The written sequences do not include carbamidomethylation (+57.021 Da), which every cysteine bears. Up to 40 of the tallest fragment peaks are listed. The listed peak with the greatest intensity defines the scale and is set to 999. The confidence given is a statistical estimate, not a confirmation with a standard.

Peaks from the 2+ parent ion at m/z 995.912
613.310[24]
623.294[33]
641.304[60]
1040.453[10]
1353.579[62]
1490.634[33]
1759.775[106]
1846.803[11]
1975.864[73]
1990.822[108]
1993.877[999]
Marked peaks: y11+ 1353.579; precursor+ 1990.822
Possible sequences: {"FNCESKPEAEETCFDK": "tentative"}

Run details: Derived from Homo sapiens. Digestion was done with trypsin. Mass spectrometer: timsTOF Pro. The peak lists were processed by MaxQuant, which moves fragments of known charge to their 1+ m/z.